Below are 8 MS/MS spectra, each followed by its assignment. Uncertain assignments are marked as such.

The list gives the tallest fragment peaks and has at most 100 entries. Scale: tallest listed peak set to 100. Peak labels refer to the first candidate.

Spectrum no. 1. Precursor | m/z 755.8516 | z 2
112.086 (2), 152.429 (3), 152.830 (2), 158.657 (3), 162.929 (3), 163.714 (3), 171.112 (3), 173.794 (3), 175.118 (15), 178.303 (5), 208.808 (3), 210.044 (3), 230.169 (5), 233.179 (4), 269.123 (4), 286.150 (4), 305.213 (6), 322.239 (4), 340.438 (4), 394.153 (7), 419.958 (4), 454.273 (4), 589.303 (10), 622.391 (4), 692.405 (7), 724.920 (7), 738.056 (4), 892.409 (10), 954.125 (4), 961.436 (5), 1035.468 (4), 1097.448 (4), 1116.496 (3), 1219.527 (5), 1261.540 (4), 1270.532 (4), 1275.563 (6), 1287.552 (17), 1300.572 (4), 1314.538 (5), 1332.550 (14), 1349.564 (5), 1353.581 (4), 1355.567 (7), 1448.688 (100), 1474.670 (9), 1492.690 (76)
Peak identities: -
Call: no confident match
Precursor neutral mass: 1509.689 Da

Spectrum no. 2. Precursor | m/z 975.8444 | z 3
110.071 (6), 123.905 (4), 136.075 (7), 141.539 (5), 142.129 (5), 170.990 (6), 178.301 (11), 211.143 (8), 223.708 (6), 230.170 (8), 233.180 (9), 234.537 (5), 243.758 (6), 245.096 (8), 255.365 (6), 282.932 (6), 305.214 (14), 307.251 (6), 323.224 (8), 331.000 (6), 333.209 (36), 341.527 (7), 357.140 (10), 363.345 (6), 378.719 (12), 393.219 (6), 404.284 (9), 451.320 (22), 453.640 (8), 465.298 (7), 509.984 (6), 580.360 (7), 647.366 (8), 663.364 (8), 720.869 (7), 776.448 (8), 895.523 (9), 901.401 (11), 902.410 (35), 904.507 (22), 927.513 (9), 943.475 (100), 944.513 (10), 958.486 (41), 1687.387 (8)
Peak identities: -
Call: none found
Precursor neutral mass: 2924.511 Da

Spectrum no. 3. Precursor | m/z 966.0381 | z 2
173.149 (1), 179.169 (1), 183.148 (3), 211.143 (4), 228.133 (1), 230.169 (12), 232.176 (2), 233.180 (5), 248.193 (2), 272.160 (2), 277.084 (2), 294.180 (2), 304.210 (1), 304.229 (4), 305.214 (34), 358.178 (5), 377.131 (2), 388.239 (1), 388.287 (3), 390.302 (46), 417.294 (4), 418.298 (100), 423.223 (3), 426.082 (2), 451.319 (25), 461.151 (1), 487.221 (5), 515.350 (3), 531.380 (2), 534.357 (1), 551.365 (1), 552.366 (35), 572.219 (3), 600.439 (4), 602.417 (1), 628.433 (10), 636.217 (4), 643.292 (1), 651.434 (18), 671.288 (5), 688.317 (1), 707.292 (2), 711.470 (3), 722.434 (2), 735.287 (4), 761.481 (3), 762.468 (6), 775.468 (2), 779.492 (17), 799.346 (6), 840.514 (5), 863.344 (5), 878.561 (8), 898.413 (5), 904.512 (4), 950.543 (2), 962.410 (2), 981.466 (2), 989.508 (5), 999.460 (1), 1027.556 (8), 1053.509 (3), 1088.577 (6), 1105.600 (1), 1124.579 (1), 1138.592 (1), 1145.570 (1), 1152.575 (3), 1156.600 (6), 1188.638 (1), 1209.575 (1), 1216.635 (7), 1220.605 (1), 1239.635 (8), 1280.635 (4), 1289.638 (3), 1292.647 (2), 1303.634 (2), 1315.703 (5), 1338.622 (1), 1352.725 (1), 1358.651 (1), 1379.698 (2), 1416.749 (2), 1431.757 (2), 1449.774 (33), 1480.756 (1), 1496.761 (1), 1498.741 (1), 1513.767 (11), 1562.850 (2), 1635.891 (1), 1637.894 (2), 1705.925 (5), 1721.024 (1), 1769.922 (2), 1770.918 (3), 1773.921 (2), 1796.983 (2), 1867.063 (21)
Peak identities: y1+ 451.319 | y2+ 552.366 | y3+ 651.434 | y4+ 779.492 | y5+ 878.561 | y6+ 1027.556 | y7+ 1156.600 | y8+ 1303.634 | y10+ 1513.767 | b1+ 418.298 | b2+ 515.350 | b3+ 628.433 | b4+ 775.468 | b5+ 904.512 | b6+ 1053.509 | b7+ 1152.575 | b8+ 1280.635 | b9+ 1379.698 | b10+ 1480.756 | y2-H2O+ 534.357 | y4-H2O+ 761.481 | y4-NH3+ 762.468 | y7-H2O+ 1138.592 | y8-CH4SO+ 1239.635 | y9-CH4SO+ 1352.725 | y10-CH4SO+ 1449.774 | b4-CH4SO+ 711.470 | b5-CH4SO+ 840.514 | b6-CH4SO+ 989.508 | b7-CH4SO+ 1088.577 | b8-CH4SO+ 1216.635 | b9-CH4SO+ 1315.703 | b10-CH4SO+ 1416.749 | a1+ 390.302 | a3+ 600.439 | a7+ 1124.579 | internal PL-CO 183.148 | internal PL 211.143 | internal VQ 228.133 | internal M[+15.9949]E 277.084 | internal PLM[+15.9949] 358.178 | internal C[+45.9877]VQ 377.131 | internal M[+15.9949]EC[+45.9877] 426.082 | internal PLM[+15.9949]E 487.221 | internal PLM[+15.9949]EC[+45.9877] 636.217 | internal PLM[+15.9949]EC[+45.9877]V 735.287 | whole tag 305.214
Call: [+304.2071]-LPLM[+15.9949]EC[+45.9877]VQVTK[+304.2071] (0.90)
Precursor neutral mass: 1930.062 Da

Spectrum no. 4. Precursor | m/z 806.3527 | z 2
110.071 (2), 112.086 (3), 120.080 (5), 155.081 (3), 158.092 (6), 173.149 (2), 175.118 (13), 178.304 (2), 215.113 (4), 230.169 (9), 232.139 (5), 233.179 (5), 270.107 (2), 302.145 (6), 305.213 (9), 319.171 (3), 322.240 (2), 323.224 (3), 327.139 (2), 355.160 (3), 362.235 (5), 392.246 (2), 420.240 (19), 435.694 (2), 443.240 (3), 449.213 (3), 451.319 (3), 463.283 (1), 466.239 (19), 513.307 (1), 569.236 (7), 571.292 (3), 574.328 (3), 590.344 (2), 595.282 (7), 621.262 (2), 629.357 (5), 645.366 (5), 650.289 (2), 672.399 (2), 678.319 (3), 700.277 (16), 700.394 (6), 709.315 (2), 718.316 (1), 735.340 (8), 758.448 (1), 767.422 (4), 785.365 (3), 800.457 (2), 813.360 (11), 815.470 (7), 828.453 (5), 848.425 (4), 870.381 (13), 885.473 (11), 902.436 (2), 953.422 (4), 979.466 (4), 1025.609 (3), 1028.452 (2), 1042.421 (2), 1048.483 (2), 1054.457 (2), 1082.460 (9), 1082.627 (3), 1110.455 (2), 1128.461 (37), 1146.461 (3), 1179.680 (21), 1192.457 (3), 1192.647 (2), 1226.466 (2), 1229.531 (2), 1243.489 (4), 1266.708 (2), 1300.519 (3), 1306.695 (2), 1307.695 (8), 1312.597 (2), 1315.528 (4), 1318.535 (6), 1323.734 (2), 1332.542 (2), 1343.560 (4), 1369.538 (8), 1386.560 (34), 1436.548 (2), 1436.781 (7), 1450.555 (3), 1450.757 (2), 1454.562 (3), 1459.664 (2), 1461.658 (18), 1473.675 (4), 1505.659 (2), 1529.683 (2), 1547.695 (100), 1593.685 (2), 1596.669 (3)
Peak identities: y1+ 175.118 | y2+ 232.139 | y3+ 319.171 | y4+ 466.239 | y5+ 595.282 | y10+ 1192.457 | b1+ 420.240 | b2+ 569.236 | b3+ 700.277 | b4+ 813.360 | b5+ 870.381 | b7+ 1146.461 | y1-NH3+ 158.092 | y2-NH3+ 215.113 | y3-NH3+ 302.145 | y4-NH3+ 449.213 | y6-CH4SO+ 678.319 | y7-CH4SO+ 735.340 | y8-CH4SO+ 848.425 | y9-CH4SO+ 979.466 | y10-CH4SO+ 1128.461 | b6-CH4SO+ 953.422 | b7-CH4SO+ 1082.460 | b8-CH4SO+ 1229.531 | a1+ 392.246 | a4+ 785.365 | imm. R-NH3 112.086 | imm. F 120.080 | whole tag 305.213
Call: [+304.2071]-DC[+45.9877]MLGM[+15.9949]EFSGR (0.90)
From protein: Fatty acid synthase (Fasn, P19096)
Precursor neutral mass: 1610.691 Da

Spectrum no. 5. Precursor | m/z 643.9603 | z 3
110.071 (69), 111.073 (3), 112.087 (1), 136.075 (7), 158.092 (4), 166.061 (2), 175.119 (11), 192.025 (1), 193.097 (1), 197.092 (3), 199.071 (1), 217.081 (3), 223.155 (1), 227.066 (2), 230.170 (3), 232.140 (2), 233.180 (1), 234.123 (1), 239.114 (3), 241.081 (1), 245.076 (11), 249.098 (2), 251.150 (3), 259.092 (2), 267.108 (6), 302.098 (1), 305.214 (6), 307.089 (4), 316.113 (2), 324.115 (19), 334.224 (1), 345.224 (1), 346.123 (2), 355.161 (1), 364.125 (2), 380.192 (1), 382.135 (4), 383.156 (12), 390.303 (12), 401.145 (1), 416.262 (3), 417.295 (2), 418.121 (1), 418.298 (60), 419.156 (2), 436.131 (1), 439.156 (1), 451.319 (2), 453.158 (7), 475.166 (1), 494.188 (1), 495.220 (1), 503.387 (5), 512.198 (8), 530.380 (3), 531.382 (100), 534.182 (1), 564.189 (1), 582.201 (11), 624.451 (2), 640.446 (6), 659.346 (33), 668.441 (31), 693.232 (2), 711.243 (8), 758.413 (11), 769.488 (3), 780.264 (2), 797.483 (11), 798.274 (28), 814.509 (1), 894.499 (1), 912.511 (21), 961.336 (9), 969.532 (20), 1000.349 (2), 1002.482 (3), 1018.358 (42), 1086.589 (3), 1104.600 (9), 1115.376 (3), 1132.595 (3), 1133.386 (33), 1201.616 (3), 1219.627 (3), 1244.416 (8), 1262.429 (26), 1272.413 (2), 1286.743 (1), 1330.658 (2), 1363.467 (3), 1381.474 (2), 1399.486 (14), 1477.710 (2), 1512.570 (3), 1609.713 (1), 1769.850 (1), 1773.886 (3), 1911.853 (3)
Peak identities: y1+ 175.119 | y2+ 324.115 | y3+ 453.158 | y4+ 582.201 | y5+ 711.243 | y6+ 798.274 | y7+ 961.336 | y8+ 1018.358 | y9+ 1133.386 | y10+ 1262.429 | y11+ 1399.486 | y12+ 1512.570 | b1+ 418.298 | b2+ 531.382 | b3+ 668.441 | b4+ 797.483 | b5+ 912.511 | b6+ 969.532 | b7+ 1132.595 | b8+ 1219.627 | b10+ 1477.710 | y1-NH3+ 158.092 | y2-NH3+ 307.089 | y3-NH3+ 436.131 | y4-H2O+ 564.189 | y5-H2O+ 693.232 | y6-H2O+ 780.264 | y8-H2O+ 1000.349 | y9-H2O+ 1115.376 | y10-H2O+ 1244.416 | y11-H2O+ 1381.474 | b5-H2O+ 894.499 | b8-H2O+ 1201.616 | b9-H2O+ 1330.658 | a1+ 390.303 | a2+ 503.387 | a3+ 640.446 | a4+ 769.488 | a7+ 1104.600 | internal SE-H2O 199.071 | internal SE 217.081 | internal IH-CO 223.155 | internal ED-H2O 227.066 | internal HE-CO 239.114 | internal EE-H2O 241.081 | internal ED 245.076 | internal HE-H2O 249.098 | internal IH 251.150 | internal EE 259.092 | internal HE 267.108 | internal EDG 302.098 | internal SEE 346.123 | internal HED-H2O 364.125 | internal IHE 380.192 | internal HED 382.135 | internal HEDG 439.156 | internal SEEE 475.166 | internal IHED 495.220 | imm. H 110.071 | imm. R-NH3 112.087 | imm. Y 136.075 | whole tag 305.214 | imm. H iso1 111.073
Call: [+304.2071]-IIHEDGYSEEEC[+45.9877]R (0.90)
From protein: Guanine nucleotide-binding protein G(i) subunit alpha-2 (Gnai2, P08752)
Precursor neutral mass: 1928.859 Da

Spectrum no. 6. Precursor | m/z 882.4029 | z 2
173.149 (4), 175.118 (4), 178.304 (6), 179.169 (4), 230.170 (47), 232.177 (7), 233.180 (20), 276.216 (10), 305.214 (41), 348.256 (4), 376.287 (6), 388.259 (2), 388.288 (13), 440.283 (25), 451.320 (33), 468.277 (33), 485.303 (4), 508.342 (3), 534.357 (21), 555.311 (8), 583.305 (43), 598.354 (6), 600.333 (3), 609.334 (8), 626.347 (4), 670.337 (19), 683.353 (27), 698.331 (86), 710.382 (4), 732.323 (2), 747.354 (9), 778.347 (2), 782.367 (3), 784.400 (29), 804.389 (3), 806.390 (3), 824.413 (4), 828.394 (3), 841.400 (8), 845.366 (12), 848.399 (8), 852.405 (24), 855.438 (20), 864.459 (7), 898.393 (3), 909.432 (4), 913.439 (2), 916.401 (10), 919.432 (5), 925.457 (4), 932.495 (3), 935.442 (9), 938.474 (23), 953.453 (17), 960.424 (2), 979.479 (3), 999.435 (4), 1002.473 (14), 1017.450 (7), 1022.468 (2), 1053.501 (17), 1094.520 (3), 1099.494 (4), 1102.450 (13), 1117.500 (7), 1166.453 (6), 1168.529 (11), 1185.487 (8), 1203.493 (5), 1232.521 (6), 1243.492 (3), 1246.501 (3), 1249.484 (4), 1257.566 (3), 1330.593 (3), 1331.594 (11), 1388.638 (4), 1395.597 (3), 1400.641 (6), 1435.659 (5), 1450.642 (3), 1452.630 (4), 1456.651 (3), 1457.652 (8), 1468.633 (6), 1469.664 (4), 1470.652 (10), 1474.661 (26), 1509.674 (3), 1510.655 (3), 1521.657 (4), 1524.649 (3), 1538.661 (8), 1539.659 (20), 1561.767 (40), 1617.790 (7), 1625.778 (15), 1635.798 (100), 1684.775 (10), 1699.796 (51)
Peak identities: y1+ 451.320 | y2+ 598.354 | y3+ 747.354 | y4+ 848.399 | y5+ 919.432 | b1+ 468.277 | b2+ 583.305 | b3+ 698.331 | b4+ 845.366 | b5+ 916.401 | b6+ 1017.450 | b7+ 1166.453 | y2-CH4SO+ 534.357 | y3-CH4SO+ 683.353 | y4-CH4SO+ 784.400 | y5-CH4SO+ 855.438 | y6-CH4SO+ 1002.473 | y7-CH4SO+ 1117.500 | y8-CH4SO+ 1232.521 | b5-CH4SO+ 852.405 | b5-H2O+ 898.393 | b6-CH4SO+ 953.453 | b6-H2O+ 999.435 | b7-CH4SO+ 1102.450 | b8-CH4SO+ 1249.484 | a1+ 440.283 | a2+ 555.311 | a3+ 670.337 | whole tag 305.214
Call: [+304.2071]-YDDM[+15.9949]ATC[+45.9877]M[+15.9949]K[+304.2071] (0.90)
From protein: 14-3-3 protein theta (Ywhaq, P68254)
Precursor neutral mass: 1762.791 Da

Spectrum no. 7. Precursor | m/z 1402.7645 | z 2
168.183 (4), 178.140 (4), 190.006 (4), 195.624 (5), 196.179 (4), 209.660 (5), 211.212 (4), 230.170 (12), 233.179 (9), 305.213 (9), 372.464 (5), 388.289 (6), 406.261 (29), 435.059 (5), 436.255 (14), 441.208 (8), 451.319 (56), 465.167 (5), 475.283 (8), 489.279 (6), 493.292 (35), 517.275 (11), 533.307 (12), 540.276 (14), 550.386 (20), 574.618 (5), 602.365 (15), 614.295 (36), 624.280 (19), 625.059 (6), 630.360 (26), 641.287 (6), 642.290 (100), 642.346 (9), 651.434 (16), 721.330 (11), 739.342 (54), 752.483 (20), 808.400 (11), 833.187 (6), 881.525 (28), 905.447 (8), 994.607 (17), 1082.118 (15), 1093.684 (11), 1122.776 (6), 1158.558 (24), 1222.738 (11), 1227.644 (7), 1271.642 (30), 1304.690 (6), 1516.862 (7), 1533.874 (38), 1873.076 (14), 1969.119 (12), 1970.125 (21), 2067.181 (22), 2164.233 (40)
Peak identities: y1+ 451.319 | y2+ 550.386 | y3+ 651.434 | y4+ 752.483 | y5+ 881.525 | y6+ 994.607 | y7+ 1093.684 | y11+ 1533.874 | y15+ 1969.119 | y17++ 1082.118 | b1+ 406.261 | b2+ 493.292 | b3+ 642.290 | b4+ 739.342 | b8+ 1158.558 | b9+ 1271.642 | y11-NH3+ 1516.862 | b2-H2O+ 475.283 | b3-H2O+ 624.280 | b4-H2O+ 721.330 | a3+ 614.295 | internal PPQI 436.255 | internal PNTQ 441.208 | internal PPPPQ 517.275 | internal PPPQI 533.307 | internal PNTQV 540.276 | internal PPPPQI 630.360 | whole tag 305.213 | y15+ iso1 1970.125
Call: [+304.2071]-TSC[+45.9877]PPPPQIPNTQVIETTVK[+304.2071] (0.90)
From protein: Complement factor H (Cfh, P06909)
Precursor neutral mass: 2803.514 Da

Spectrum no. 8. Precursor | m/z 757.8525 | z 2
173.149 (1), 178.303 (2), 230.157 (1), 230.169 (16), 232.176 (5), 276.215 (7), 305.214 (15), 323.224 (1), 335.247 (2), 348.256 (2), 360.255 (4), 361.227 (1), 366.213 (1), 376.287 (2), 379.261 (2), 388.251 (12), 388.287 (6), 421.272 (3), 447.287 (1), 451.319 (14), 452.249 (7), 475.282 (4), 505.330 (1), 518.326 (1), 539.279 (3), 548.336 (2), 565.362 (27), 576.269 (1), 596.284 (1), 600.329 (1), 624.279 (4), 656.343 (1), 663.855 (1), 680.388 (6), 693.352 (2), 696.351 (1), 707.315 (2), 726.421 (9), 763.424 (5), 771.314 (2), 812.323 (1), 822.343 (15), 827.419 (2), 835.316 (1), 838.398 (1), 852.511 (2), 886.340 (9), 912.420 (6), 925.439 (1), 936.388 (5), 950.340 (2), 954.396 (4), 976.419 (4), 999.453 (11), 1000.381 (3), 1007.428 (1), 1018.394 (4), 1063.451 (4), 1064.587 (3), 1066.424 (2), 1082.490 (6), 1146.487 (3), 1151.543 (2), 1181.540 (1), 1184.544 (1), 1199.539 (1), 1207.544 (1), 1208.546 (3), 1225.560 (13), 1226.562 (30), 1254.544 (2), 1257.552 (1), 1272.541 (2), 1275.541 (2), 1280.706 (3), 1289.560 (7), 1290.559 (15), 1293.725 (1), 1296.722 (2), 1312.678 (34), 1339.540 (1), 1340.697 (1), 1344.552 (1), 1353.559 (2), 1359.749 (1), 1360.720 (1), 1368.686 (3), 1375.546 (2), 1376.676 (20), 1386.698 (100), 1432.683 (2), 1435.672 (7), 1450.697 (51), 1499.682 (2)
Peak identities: y1+ 451.319 | y2+ 565.362 | y3+ 680.388 | y4+ 827.419 | y5+ 976.419 | y6+ 1063.451 | b1+ 452.249 | b2+ 539.279 | b4+ 835.316 | b5+ 950.340 | y2-NH3+ 548.336 | y4-CH4SO+ 763.424 | y5-CH4SO+ 912.420 | y6-CH4SO+ 999.453 | b2-CH4SO+ 475.282 | b3-CH4SO+ 624.279 | b4-CH4SO+ 771.314 | b5-CH4SO+ 886.340 | b6-CH4SO+ 1000.381 | whole tag 305.214
Call: [+304.2071]-M[+15.9949]SC[+45.9877]M[+15.9949]DNK[+304.2071] (0.90)
From protein: Filamin-A (Flna, Q8BTM8)
Precursor neutral mass: 1513.690 Da

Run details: The analysed material came from Mus musculus. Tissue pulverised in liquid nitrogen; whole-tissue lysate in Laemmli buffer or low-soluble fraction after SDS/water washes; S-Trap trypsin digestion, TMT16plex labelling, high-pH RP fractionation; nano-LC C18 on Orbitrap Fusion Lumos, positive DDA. Enzymatic digestion was performed using trypsin. Note that the instrument was Orbitrap Fusion Lumos.